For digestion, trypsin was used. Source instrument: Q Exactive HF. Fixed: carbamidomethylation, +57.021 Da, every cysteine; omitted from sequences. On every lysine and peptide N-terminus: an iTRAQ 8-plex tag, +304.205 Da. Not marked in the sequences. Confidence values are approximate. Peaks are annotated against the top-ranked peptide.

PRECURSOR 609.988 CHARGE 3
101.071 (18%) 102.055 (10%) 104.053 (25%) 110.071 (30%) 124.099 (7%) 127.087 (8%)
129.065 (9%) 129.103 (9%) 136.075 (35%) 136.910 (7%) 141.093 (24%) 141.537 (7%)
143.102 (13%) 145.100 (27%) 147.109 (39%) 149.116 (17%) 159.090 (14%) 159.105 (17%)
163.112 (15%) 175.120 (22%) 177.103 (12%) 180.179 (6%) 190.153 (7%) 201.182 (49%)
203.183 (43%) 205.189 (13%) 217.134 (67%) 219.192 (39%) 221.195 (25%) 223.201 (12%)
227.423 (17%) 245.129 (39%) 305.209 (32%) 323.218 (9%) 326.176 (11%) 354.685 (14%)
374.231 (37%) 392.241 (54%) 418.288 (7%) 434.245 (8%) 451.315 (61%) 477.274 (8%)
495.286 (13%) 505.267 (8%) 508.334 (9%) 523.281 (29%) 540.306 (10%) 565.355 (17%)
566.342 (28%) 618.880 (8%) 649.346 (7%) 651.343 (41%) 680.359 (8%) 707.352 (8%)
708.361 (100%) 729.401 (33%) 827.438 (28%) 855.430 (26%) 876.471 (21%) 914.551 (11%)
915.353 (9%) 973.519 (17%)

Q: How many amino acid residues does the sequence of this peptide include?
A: 10 residues in total.

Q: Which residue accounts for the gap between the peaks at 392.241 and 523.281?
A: Subtraction gives 131.040, which matches the residue mass of methionine (M) (131.040).

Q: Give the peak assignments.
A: 451.315 y(1); 566.342 y(2); 729.401 y(3); 876.471 y(4); 973.519 y(5); 392.241 b(1); 523.281 b(2); 651.343 b(3); 708.361 b(4); 855.430 b(5); 505.267 b(2)-H2O; 495.286 a(2); 827.438 a(5); 101.071 imm Q; 104.053 imm M; 136.075 imm Y; 305.209 whole tag

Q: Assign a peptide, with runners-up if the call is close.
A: SMQGFPFYDK
Match probability: 0.99

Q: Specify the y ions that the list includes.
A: y1, y2, y3, y4 and y5.

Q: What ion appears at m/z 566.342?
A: m/z: 566.342 | Ion: y(2) | Description: the last 2 residues (DK), charge 1+

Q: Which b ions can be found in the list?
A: b1, b2, b3, b4 and b5.